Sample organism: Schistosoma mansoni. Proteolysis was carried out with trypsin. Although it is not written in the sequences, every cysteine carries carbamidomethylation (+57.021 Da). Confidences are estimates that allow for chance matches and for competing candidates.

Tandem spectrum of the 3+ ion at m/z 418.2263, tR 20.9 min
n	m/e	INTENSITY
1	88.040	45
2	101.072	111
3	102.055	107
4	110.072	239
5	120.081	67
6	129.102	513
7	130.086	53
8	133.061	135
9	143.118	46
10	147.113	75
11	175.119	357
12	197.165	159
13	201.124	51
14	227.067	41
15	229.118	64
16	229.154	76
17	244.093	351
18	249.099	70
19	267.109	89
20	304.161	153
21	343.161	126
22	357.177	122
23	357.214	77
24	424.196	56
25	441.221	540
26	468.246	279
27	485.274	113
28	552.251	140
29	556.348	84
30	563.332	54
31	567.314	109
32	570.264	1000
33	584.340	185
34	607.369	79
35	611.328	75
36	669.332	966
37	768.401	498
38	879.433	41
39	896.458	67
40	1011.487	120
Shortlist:
1) KIDQVVEHER (99%)
Chemical formula: C53H89N17O18
Cleavages seen: 8 of 9
Protein: Protein sleepless (G4LZC5)
Measured neutral mass: 1251.657 Da
Order not fixed by the main ion series: K1-I2
Fragment annotation: {"y4+": 570.264, "y5+": 669.332, "y3+": 441.221, "y6+": 768.401, "y1+": 175.119, "int(DQ)": 244.093, "b4-NH3+": 468.246, "immonium H": 110.072, "b5+": 584.340, "y2+": 304.161, "y4-H2O+": 552.251, "int(DQV)": 343.161, "int(IDQ)": 357.177, "y8+": 1011.487, "b4+": 485.274, "immonium Q": 101.072, "b5-NH3+": 567.314, "immonium E": 102.055, "int(EH)": 267.109, "a5+": 556.348, "b3+": 357.214, "int(EH-H2O)": 249.099, "y7+": 896.458, "int(ID)": 229.118, "y3-NH3+": 424.196, "int(ID-CO)": 201.124, "immonium D": 88.040, "y7-NH3+": 879.433}